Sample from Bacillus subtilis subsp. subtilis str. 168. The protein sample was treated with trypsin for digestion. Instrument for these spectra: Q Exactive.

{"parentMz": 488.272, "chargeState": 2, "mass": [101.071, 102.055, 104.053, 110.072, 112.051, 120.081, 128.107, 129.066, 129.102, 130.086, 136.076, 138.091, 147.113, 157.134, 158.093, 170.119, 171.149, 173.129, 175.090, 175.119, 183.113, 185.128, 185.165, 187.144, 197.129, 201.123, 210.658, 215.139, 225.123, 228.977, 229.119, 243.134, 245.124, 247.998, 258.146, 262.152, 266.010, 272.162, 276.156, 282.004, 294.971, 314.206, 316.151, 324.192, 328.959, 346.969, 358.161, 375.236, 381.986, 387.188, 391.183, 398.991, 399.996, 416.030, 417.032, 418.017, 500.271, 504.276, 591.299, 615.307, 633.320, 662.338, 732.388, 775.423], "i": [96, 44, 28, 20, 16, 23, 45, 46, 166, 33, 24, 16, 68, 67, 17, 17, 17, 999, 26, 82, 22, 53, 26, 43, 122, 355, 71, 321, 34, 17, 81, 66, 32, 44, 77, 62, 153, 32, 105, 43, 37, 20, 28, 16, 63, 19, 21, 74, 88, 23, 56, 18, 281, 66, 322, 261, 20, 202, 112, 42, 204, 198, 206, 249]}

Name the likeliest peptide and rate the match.
TVIASLDEK
How sure: 99%

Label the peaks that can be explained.
102.055 imm. E, 129.102 y1-H2O, 130.086 y1-NH3, 147.113 y1, 157.134 internal-IA-CO, 173.129 a2, 183.113 b2-H2O, 185.128 internal-IA, 201.123 b2, 229.119 internal-LD, 258.146 y2-H2O, 272.162 internal-IAS, 276.156 y2, 314.206 b3, 316.151 internal-SLD, 358.161 internal-LDE, 387.188 internal-ASLD, 391.183 y3, 591.299 y5, 662.338 y6, 775.423 y7

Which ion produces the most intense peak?
Peak m/z 173.129 -> a2: the first 2 residues (TV), charge 1+, minus CO.

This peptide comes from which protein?
Uncharacterized sugar epimerase YhfK (yhfK, O07609), residues 183 to 191.